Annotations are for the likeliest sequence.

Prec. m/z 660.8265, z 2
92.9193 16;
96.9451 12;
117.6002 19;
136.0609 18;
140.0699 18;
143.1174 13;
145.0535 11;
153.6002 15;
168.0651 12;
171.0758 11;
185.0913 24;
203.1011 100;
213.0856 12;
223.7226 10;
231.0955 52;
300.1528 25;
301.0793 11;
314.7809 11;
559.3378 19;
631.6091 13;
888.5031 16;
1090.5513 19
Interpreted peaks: {"559.34": "y5", "888.50": "y8", "1090.55": "y10", "231.10": "b2", "213.09": "b2-H2O", "203.10": "a2", "300.15": "internal EVA"}
Best hit: TEDSTEVADILK
ID confidence: probable
Elemental formula: C55H93N13O24; Error: -5.4 ppm; Cleavages seen: 3 of 11; Source protein: Magnesium transporter MgtE (mgtE, A0A0K2GGS2); Residues whose order the peaks leave open: T1-E2, D3-S4, T5-V7, A8-K12

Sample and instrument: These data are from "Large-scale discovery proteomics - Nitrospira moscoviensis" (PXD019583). Origin (species): Nitrospira moscoviensis. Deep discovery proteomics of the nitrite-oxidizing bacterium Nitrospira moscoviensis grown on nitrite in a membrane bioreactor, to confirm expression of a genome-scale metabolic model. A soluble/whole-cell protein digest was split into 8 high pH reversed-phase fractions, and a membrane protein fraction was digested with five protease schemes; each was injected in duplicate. Recorded for this sample: run type: fraction series; strain: M-1; genome: NZ_CP011801.1; material: cells; medium: NOB mineral salts medium with nitrite; setting: membrane bioreactor, steady state; extract: soluble protein fraction, high pH reversed-phase fractionated; fraction: high pH fraction 1. The enzyme used for digestion was trypsin. Note that the instrument was Q Exactive.